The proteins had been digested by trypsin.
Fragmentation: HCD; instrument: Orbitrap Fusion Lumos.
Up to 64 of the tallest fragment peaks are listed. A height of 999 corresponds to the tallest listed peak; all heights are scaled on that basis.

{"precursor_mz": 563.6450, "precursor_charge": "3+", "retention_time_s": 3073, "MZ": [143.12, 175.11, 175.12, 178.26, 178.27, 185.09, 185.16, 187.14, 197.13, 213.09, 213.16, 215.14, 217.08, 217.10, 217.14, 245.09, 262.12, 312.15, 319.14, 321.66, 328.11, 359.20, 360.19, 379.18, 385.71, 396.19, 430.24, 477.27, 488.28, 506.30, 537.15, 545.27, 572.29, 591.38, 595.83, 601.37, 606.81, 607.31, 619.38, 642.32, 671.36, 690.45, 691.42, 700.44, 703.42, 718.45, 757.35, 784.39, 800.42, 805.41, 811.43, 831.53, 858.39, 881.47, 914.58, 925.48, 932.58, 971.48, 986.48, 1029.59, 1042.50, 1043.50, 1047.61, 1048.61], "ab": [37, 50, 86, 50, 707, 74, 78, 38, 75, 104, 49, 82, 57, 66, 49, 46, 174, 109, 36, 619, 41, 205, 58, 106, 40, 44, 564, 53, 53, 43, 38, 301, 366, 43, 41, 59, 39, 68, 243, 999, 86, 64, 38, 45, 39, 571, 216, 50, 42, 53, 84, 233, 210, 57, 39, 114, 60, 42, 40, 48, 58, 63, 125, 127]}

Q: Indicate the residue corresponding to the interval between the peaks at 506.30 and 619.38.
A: A gap of 113.08 fits leucine or isoleucine (L/I), residue mass 113.08.

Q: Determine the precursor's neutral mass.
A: 1687.913 Da, calculated as (m/z − 1.00728) × 3.

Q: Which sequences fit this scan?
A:
- KLYTLVLTDPDAPSR (confidence 99%)

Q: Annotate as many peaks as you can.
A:
y1	175.12
y3	359.20
y4	430.24
y5	545.27
y6	642.32
y6++	321.66
y7	757.35
y7++	379.18
y8	858.39
y9	971.48
b4	506.30
b5	619.38
b6	718.45
b7	831.53
b8	932.58
b9	1047.61
b4-H2O	488.28
b5-H2O	601.37
b6-H2O	700.44
b8-H2O	914.58
b9-H2O	1029.59
a5	591.38
a6	690.45
int. PS	185.09
int. LV-CO	185.16
int. TL-CO	187.14
int. TL-H2O	197.13
int. DP	213.09
int. LV	213.16
int. TL	215.14
int. TD	217.08
int. DPD	328.11
int. YTLV	477.27
b9 M+1	1048.61